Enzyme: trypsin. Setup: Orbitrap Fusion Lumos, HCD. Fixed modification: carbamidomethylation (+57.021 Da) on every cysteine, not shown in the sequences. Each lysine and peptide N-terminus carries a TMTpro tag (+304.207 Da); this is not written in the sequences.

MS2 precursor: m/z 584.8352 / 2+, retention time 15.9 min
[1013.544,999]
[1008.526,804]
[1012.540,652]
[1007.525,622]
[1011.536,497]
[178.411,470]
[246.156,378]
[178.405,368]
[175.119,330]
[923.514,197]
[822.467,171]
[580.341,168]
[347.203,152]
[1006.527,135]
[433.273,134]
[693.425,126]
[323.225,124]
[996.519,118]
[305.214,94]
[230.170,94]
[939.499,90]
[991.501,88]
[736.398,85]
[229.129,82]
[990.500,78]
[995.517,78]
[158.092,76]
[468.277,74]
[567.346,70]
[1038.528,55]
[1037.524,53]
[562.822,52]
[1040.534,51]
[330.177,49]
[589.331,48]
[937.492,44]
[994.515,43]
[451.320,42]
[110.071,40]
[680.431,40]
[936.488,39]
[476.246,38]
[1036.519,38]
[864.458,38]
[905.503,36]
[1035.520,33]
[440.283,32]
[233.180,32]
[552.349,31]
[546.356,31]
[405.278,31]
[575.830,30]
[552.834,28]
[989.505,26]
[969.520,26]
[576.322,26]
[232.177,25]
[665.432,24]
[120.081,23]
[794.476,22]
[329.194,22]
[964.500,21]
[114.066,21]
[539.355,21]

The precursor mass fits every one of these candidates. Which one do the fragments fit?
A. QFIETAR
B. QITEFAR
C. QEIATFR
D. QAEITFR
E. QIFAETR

Candidate A, QFIETAR.

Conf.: 99%
Peak assignments: imm F (120.08), y1-17 (158.09), y1 (175.12), y2-17 (229.13), y2 (246.16), cleaved tag (305.21), y3-18 (329.19), y3-17 (330.18), y3 (347.20), a1 (405.28), b1 (433.27), y4 (476.25), a2 (552.35), parent-18(2+) (575.83), parent-17(2+) (576.32), b2 (580.34), y5 (589.33), a3 (665.43), b3 (693.43), y6 (736.40), a4 (794.48), b4 (822.47), b5-18 (905.50), b5 (923.51)